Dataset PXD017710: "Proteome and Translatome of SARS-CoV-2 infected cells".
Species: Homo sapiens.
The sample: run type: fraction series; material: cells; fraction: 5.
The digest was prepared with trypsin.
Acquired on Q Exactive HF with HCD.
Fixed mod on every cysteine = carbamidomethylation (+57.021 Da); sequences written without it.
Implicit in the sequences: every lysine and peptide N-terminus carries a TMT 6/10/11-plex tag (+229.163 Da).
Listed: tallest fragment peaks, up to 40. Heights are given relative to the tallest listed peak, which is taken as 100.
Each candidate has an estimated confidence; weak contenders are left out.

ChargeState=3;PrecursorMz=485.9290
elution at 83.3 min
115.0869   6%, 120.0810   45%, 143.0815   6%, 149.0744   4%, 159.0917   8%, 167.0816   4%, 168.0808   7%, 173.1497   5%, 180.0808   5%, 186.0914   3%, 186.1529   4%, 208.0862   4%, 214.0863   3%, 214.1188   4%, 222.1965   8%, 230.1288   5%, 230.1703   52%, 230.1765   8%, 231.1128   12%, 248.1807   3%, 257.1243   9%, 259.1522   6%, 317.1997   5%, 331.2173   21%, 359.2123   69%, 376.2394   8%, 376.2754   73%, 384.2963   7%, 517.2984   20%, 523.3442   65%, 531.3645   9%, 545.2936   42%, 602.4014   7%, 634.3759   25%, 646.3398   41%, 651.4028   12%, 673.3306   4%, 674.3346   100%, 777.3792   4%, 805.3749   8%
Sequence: EWEMQFK
Confidence: 99%
Other possibilities: nothing close
Mods: only the fixed ones
Elemental formula: C62[13C]8H104N12[15N]2O17S
Calculated mass: 1454.7634 Da
Error: +1.2 ppm
Intensity explained: 80%
Protein match: Membrane-associated progesterone receptor component 2 (PGRMC2, O15173)
Neutral mass: 1454.765 Da
Order not shown by the fragments: none
Explained peaks:
115.0869   6% ?, 120.0810   45% imm. F, 143.0815   6% ?, 149.0744   4% ?, 159.0917   8% imm. W, 167.0816   4% ?, 168.0808   7% ?, 173.1497   5% ?, 180.0808   5% ?, 186.0914   3% ?, 186.1529   4% ?, 208.0862   4% ?, 214.0863   3% ?, 214.1188   4% ?, 222.1965   8% ?, 230.1288   5% ?, 230.1703   52% intact tag, 230.1765   8% ?, 231.1128   12% ?, 248.1807   3% ?, 257.1243   9% ?, 259.1522   6% ?, 317.1997   5% ?, 331.2173   21% a1, 359.2123   69% b1, 376.2394   8% ?, 376.2754   73% y1, 384.2963   7% ?, 517.2984   20% a2, 523.3442   65% y2, 531.3645   9% ?, 545.2936   42% b2, 602.4014   7% ?, 634.3759   25% y3-NH3, 646.3398   41% a3, 651.4028   12% y3, 673.3306   4% ?, 674.3346   100% b3, 777.3792   4% a4, 805.3749   8% b4